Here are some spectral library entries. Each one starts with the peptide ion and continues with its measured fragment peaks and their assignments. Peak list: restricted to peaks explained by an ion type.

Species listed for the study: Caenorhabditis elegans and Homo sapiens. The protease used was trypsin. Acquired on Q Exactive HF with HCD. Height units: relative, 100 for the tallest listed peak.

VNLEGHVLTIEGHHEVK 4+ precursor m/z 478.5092
	ion at 147.113, 100 y1
	ion at 197.093, 61 b2-NH3
	ion at 214.119, 65 b2
	ion at 246.181, 83 y2
	ion at 294.156, 52 int GHV
	ion at 306.121, 45 int EGH-H2O
	ion at 324.129, 69 int EGH
	ion at 325.175, 23 y5++
	ion at 353.685, 33 y6++
	ion at 357.216, 22 y3-H2O
	ion at 366.177, 36 int HEV
	ion at 407.241, 18 int GHVL
	ion at 418.205, 19 y7++
	ion at 423.200, 48 int EGHV
	ion at 437.215, 30 int LEGH
	ion at 461.190, 41 int EGHH
	ion at 485.927, 23 y13+++
	ion at 512.284, 77 y4
	ion at 525.270, 19 y9++
	ion at 581.806, 20 y10++
	ion at 631.344, 25 y11++
	ion at 633.305, 31 b6-NH3
	ion at 649.348, 22 y5
	ion at 706.366, 59 y6
	ion at 817.395, 32 y7-H2O
	ion at 835.404, 81 y7
	ion at 948.487, 40 y8
	ion at 1049.534, 40 y9
	ion at 1162.613, 49 y10
Estimated probability: 99%

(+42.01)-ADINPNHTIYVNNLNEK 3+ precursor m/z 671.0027
	ion at 147.113, 100 y1
	ion at 229.079, 48 b2
	ion at 258.145, 30 y2-H2O
	ion at 314.171, 54 a3
	ion at 342.167, 59 b3
	ion at 390.198, 49 y3
	ion at 617.332, 41 y5
	ion at 731.371, 63 y6
	ion at 778.403, 27 y13++
	ion at 830.441, 38 y7
	ion at 993.499, 63 y8
	ion at 1106.574, 32 y9
	ion at 1207.648, 34 y10
Estimated probability: 99%

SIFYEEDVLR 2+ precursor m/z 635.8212
	ion at 102.055, 8 imm(E)
	ion at 112.087, 4 imm(R-NH3)
	ion at 120.081, 100 imm(F)
	ion at 136.076, 56 imm(Y)
	ion at 158.092, 4 y1-NH3
	ion at 173.129, 69 a2
	ion at 175.119, 25 y1
	ion at 185.165, 13 int VL-CO
	ion at 201.124, 54 b2
	ion at 213.159, 8 int VL
	ion at 283.144, 24 int FY-CO
	ion at 311.140, 7 int FY
	ion at 348.192, 4 b3
	ion at 387.271, 9 y3
	ion at 502.299, 7 y4
	ion at 631.342, 13 y5
	ion at 760.387, 26 y6
	ion at 923.450, 31 y7
	ion at 1070.513, 27 y8
Estimated probability: 99%

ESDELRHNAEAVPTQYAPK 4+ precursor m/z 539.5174
	ion at 189.088, 16 a2
	ion at 199.072, 14 b2-H2O
	ion at 217.082, 19 b2
	ion at 226.156, 14 y2-H2O
	ion at 244.166, 73 y2
	ion at 315.204, 22 y3
	ion at 393.718, 12 y7-H2O++
	ion at 402.716, 24 y7++
	ion at 478.264, 16 y4
	ion at 482.219, 36 b8-H2O++
	ion at 491.221, 28 b8++
	ion at 517.738, 38 b9-H2O++
	ion at 526.743, 39 b9++
	ion at 582.256, 56 b10-H2O++
	ion at 591.263, 71 b10++
	ion at 606.317, 16 y5
	ion at 617.776, 46 b11-H2O++
	ion at 626.783, 100 b11++
	ion at 676.315, 13 b12++
	ion at 707.367, 14 y6
	ion at 786.422, 25 y7-H2O
	ion at 804.428, 24 y7
Estimated probability: 99%

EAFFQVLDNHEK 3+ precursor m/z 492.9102
	ion at 102.056, 4 a1
	ion at 110.072, 9 imm(H)
	ion at 120.081, 100 imm(F)
	ion at 129.103, 10 y1-H2O
	ion at 130.087, 7 y1-NH3
	ion at 147.113, 12 y1
	ion at 173.092, 7 a2
	ion at 183.077, 5 b2-H2O
	ion at 185.165, 5 int VL-CO
	ion at 200.140, 6 int QV-CO
	ion at 201.087, 4 b2
	ion at 201.123, 8 int LD-CO
	ion at 213.160, 2 int VL
	ion at 228.135, 2 int QV
	ion at 229.118, 3 int LD
	ion at 252.109, 2 int NH
	ion at 258.145, 4 y2-H2O
	ion at 267.111, 3 int HE
	ion at 267.150, 9 int FF-CO
	ion at 276.132, 10 int FQ
	ion at 295.145, 3 int FF
	ion at 330.145, 2 b3-H2O
	ion at 367.137, 2 int DNH
	ion at 378.189, 4 y6++
	ion at 413.214, 5 y3
	ion at 423.205, 2 int FFQ
	ion at 482.747, 5 y8-H2O++
	ion at 483.238, 6 y8-NH3++
	ion at 496.182, 2 int DNHE
	ion at 527.258, 5 y4
	ion at 642.287, 9 y5
	ion at 738.345, 2 y6-NH3
	ion at 755.369, 10 y6
	ion at 854.438, 7 y7
	ion at 965.475, 2 y8-NH3
Estimated probability: 99%

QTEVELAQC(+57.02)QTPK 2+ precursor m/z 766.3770
	ion at 129.102, 94 y1-H2O
	ion at 130.086, 41 y1-NH3
	ion at 147.113, 89 y1
	ion at 212.103, 46 b2-H2O
	ion at 213.087, 58 b2-NH3
	ion at 226.154, 22 y2-H2O
	ion at 230.114, 48 b2
	ion at 244.166, 97 y2
	ion at 341.147, 53 b3-H2O
	ion at 342.130, 34 b3-NH3
	ion at 345.213, 27 y3
	ion at 359.157, 26 b3
	ion at 440.216, 24 b4-H2O
	ion at 441.200, 57 b4-NH3
	ion at 570.238, 22 b5-NH3
	ion at 633.300, 29 y5
	ion at 757.379, 76 p-H2O++
	ion at 761.360, 38 y6
	ion at 832.404, 100 y7
	ion at 945.485, 62 y8
	ion at 1056.503, 28 y9-H2O
	ion at 1074.524, 61 y9
Estimated probability: 99%